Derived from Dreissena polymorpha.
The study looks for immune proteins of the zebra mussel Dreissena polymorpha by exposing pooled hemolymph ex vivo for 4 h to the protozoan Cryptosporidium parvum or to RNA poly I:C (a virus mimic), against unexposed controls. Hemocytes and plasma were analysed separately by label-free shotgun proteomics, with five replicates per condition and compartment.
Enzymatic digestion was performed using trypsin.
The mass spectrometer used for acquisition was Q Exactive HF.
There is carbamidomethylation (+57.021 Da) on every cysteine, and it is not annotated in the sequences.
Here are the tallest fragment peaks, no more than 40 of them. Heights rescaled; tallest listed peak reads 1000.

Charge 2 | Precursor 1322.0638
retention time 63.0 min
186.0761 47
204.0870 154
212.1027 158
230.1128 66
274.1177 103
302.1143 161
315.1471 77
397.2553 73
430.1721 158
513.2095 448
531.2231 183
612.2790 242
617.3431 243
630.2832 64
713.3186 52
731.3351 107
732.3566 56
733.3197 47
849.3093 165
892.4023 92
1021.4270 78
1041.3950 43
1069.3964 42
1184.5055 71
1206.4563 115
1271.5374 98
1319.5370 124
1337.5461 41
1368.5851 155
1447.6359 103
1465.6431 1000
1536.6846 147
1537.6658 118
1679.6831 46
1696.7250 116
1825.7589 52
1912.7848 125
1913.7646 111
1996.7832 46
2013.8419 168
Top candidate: DWQTVTSECAPPSYECDGYHLK 99%
Mods: only the fixed ones
Elemental formula: C114H163N29O40S2
Bond coverage: 17 of 21
Neutral mass: 2642.113 Da
Matched peaks:
  397.2553 y3
  617.3431 y5
  732.3566 y6
  892.4023 y7
  1021.4270 y8
  1184.5055 y9
  1271.5374 y10
  1368.5851 y11
  1465.6431 y12
  733.3197 y12 2+
  1536.6846 y13
  1696.7250 y14
  1825.7589 y15
  1912.7848 y16
  2013.8419 y17
  302.1143 b2
  430.1721 b3
  531.2231 b4
  630.2832 b5
  731.3351 b6
  1447.6359 y12-H2O
  1679.6831 y14-NH3
  1996.7832 y17-NH3
  513.2095 b4-H2O
  612.2790 b5-H2O
  713.3186 b6-H2O
  274.1177 a2
  212.1027 int QT-H2O
  230.1128 int QT
  315.1471 int WQ